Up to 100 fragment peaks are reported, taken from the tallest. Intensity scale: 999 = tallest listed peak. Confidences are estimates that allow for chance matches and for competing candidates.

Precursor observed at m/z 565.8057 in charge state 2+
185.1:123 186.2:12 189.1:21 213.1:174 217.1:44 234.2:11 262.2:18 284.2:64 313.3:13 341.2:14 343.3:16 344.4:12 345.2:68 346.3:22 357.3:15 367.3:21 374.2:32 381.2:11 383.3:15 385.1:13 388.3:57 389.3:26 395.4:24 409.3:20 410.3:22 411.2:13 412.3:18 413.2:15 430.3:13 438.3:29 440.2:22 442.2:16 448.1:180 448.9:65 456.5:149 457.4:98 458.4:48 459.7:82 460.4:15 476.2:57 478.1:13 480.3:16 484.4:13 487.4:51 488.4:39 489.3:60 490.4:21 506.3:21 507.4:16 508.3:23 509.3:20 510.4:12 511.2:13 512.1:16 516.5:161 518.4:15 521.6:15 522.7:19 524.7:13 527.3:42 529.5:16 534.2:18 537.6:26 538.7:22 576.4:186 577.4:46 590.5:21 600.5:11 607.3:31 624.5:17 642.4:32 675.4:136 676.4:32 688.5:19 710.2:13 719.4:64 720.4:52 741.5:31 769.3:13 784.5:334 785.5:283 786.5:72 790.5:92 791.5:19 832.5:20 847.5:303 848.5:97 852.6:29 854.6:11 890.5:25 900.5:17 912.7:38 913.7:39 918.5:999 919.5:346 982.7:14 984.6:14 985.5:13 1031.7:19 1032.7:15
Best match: VLAGDVSDNIK
P(correct): 99%
Mods: none
Calculated mass: 1129.5979 Da
Precursor mass error: -0.9 ppm
Matched intensity: 52%
Backbone bonds with an ion: 8 of 10
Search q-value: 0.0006
Protein match: 5'-3' exonuclease (polA, Q5ZZV9)
Protein's organism: Mesomycoplasma hyopneumoniae
Precursor neutral mass: 1129.597 Da
Annotation:
374.2,y3
489.3,y4
576.4,y5
675.4,y6
790.5,y7
847.5,y8
918.5,y9
459.7,y9++
516.5,y10++
213.1,b2
284.2,b3
642.4,b7
438.3,b5-H2O
185.1,a2
527.3,a6
490.4,y4 iso1
577.4,y5 iso1
676.4,y6 iso1
791.5,y7 iso1
848.5,y8 iso1
919.5,y9 iso1

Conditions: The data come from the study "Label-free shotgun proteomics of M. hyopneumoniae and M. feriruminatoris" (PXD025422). The study's record names Mesomycoplasma hyopneumoniae 232 and Mycoplasma feriruminatoris. The sample: strain: 232; material: cells; medium: Hayflick medium without glucose with 0.5% sodium pyruvate; time: 48 h growth. Proteins were subjected to digestion with trypsin. Acquisition details: instrument LTQ Orbitrap Velos, fragmentation CID. Fragments were measured at unit resolution, so match them within 0.5 m/z.